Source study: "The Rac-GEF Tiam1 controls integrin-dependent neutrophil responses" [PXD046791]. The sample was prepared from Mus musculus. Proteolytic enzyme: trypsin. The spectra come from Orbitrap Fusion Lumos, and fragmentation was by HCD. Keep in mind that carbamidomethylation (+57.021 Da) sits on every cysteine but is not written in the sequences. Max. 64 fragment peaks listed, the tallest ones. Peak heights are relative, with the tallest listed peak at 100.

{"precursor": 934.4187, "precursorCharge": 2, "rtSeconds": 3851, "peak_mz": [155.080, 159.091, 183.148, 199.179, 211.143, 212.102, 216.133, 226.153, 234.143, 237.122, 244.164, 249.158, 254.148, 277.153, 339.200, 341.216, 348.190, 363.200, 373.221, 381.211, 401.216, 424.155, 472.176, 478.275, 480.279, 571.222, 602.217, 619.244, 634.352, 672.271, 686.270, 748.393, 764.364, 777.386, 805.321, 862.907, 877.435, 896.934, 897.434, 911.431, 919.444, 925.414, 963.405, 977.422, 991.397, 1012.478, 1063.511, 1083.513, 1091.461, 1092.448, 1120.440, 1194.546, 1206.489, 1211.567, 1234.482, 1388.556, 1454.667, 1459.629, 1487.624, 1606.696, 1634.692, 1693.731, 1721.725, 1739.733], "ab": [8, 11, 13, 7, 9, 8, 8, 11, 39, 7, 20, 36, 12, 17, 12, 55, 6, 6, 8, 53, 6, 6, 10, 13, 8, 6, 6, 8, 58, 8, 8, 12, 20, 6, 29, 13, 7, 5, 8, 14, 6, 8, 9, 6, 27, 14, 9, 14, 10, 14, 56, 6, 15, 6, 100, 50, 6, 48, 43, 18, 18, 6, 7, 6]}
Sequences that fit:
- [Formyl]-DGDRFWWENPGVFSK	80%
Measured neutral mass: 1866.823 Da
Peak labels: y2 +SK (234.143) | y3 +F (381.211) | y4 +V (480.279) | y6 +PG (634.352) | y7 +N (748.393) | y8 +E (877.435) | y9 +W (1063.511) | y14++ (862.907) | b4 (472.176) | b5 +F (619.244) | b6 +W (805.321) | b7 +W (991.397) | b8 +E (1120.440) | b9 +N (1234.482) | b11 +PG (1388.556) | b12 +V (1487.624) | b13 +F (1634.692) | b14 +S (1721.725) | y2-H2O (216.133) | y3-H2O (363.200) | b5-NH3 (602.217) | b11-NH3++ (686.270) | a7 (963.405) | a8 (1092.448) | a9 (1206.489) | a12 (1459.629) | a13 (1606.696) | a14 (1693.731) | parent-H2O++ (925.414) | int PG (155.080) | int NP (212.102) | int PGV (254.148) | int PGVF (401.216) | immonium W (159.091)